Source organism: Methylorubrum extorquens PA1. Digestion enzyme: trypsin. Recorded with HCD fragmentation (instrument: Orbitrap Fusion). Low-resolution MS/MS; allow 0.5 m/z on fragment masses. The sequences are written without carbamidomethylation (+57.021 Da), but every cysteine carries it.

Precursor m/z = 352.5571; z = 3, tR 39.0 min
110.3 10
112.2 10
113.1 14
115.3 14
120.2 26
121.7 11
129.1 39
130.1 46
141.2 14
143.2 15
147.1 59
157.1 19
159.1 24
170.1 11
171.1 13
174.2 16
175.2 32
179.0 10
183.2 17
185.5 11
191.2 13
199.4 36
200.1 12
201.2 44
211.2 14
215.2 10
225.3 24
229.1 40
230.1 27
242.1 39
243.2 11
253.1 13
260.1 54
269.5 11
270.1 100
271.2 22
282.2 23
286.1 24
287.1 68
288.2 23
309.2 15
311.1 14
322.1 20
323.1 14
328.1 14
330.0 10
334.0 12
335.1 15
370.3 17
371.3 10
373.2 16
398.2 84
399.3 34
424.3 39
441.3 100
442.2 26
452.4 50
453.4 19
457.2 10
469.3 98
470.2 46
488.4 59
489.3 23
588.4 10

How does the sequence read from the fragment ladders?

A neutral mass of 1054.649 Da follows from the precursor at m/z 352.5571 with charge 3+.

The y series goes from the C-terminus, and its starting value is water plus a proton (19.018):
y1 147.1: +128.1 = K/Q
y2 260.1: +113.0 = L/I
y3 373.2: +113.1 = L/I
y4 488.4: +115.2 = D
Beyond the last y ion, up to the whole peptide (MH+): 567.3 = a gap of unknown composition

The b ladder begins at 1.007 (a proton) and is read from the N-terminus:
b2 270.1: +269.1 = a gap, perhaps L/I + R
b3 398.2: +128.1 = K/Q
b4 469.3: +71.1 = A

Across the two ladders, b 469.3 to the complement of y 488.4: 99.0 = V

Reading, N- to C-terminus: [gap 269.1](K/Q)AVDLL(K/Q) (unresolved stretches are given as masses). L is written for L/I.

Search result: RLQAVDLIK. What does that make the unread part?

269.1 Da is RL, whose residues add up to 269.185.
Whole peptide: calculated 1054.650 Da, measured 1054.649.

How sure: 0.99
Assigned peaks:
129.1 a1 or y1-H2O
147.1 y1
242.1 a2 or y2-H2O
253.1 b2-NH3
260.1 y2
270.1 b2
370.3 a3
373.2 y3
398.2 b3
469.3 b4
488.4 y4
489.3 y4 13C